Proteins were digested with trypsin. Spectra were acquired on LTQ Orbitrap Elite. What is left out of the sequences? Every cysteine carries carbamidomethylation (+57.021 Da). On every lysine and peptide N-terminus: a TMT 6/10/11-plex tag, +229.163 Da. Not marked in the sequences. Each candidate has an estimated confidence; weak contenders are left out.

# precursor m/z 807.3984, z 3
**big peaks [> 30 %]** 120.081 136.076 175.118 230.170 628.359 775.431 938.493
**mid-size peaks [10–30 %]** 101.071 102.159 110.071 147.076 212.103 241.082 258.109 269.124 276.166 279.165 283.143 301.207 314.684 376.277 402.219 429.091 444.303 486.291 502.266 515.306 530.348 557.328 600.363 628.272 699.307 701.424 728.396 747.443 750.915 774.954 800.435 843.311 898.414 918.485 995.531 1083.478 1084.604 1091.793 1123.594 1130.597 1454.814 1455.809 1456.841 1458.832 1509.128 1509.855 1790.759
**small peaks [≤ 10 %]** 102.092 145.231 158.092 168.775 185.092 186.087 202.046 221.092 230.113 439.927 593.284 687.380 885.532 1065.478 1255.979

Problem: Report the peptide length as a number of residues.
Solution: 20 residues in total.

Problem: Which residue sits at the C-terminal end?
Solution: It is glutamine (Q).

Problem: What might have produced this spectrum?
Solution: QQAAFYGQTLGQAQAHSQEQ
Confidence in the match: confident
Other contenders: none found

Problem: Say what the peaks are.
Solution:
- 101.071: Imm-Q
- 110.071: Imm-H
- 120.081: Imm-F
- 136.076: Imm-Y
- 147.076: y1
- 158.092: internal-GQ-CO
- 186.087: internal-GQ
- 212.103: internal-QT-H2O
- 221.092: internal-YG
- 230.113: internal-QT
- 230.170: cleaved tag
- 258.109: y2-H2O
- 486.291: b2
- 557.328: b3
- 628.272: y5
- 628.359: b4
- 699.307: y6
- 747.443: a5
- 775.431: b5
- 898.414: y8
- 938.493: b6
- 995.531: b7
- 1065.478: y10-H2O
- 1083.478: y10
- 1123.594: b8